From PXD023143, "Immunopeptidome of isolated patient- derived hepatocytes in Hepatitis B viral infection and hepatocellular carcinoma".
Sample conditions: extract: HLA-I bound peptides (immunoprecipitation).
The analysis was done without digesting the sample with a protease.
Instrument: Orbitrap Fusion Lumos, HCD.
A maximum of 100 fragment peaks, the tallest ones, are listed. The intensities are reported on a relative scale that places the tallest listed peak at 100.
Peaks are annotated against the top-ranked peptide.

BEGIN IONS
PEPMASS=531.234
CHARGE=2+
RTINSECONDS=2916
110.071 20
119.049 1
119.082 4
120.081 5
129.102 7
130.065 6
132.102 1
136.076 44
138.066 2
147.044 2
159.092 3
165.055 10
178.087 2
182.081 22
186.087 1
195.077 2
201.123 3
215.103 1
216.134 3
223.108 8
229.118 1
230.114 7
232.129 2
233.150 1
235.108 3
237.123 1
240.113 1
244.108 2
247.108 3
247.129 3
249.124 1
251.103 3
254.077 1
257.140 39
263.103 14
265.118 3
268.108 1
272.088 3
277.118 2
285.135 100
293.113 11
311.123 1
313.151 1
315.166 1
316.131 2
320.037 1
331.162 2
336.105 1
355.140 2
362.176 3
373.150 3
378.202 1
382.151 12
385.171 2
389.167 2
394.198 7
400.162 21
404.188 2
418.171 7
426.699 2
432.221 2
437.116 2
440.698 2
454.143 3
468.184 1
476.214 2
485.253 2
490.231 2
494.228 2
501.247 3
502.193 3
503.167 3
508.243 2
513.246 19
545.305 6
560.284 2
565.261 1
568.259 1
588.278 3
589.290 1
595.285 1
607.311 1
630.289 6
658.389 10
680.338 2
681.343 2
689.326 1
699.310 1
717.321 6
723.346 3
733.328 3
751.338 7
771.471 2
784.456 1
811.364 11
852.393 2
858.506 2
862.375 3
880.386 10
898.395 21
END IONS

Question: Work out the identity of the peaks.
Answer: 182.081 [y1 +Y], 311.123 [y2 +E], 811.364 [y6], 898.395 [y7 +S], 251.103 [b2 +YS], 508.243 [b4 +KE], 565.261 [b5 +G], 751.338 [b6 +W], 880.386 [b7 +E], 440.698 [b7(2+)], 293.113 [y2-H2O], 490.231 [b4-H2O], 733.328 [b6-H2O], 862.375 [b7-H2O], 223.108 [a2], 723.346 [a6], 852.393 [a7], 315.166 [internal-KEG], 355.140 [internal-EGW-H2O], 373.150 [internal-EGW], 501.247 [internal-KEGW], 502.193 [internal-EGWE], 136.076 [Y immonium], 159.092 [W immonium]

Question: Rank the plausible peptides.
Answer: YSKEGWEY, 99%

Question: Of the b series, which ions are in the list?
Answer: b2, b4, b5, b6 and b7.

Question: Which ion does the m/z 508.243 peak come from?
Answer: The peak at m/z 508.243 is assigned to b4, which represents the first 4 residues (YSKE), charge 1+.